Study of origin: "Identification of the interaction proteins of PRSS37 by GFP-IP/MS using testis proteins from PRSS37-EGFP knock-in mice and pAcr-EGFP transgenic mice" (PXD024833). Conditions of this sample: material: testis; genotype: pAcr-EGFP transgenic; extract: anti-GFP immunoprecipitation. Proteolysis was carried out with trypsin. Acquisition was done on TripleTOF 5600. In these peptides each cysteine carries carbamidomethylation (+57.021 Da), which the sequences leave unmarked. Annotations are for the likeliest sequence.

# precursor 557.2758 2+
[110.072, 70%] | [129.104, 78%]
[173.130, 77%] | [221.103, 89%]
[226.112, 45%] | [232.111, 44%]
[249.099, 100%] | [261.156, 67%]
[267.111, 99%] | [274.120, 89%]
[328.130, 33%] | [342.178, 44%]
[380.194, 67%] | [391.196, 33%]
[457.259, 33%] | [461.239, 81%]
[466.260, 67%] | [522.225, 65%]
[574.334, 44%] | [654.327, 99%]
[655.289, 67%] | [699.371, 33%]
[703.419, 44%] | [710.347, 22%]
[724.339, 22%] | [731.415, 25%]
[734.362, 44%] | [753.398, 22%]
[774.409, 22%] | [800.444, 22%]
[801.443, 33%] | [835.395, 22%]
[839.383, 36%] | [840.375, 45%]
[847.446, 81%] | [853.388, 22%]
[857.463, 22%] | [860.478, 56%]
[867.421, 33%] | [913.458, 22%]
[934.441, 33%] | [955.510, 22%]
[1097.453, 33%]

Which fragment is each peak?
110.072: H immonium
129.104: y1-H2O
249.099: b2-H2O
261.156: y2
267.111: b2
380.194: b3
461.239: y4
522.225: b4-H2O
724.339: b6
734.362: y6
835.395: b7-H2O
847.446: y7
853.388: b7

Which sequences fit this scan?
EHLCLAENK (prob. 99%)

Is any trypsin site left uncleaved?
No site was missed.

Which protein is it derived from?
Testis-specific gene 10 protein (Tsga10, Q6NY15), residues 597 to 605.

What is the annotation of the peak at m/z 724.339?
m/z 724.339, ion b6, the first 6 residues (EHLCLA), charge 1+.

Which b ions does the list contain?
b2, b3, b6 and b7.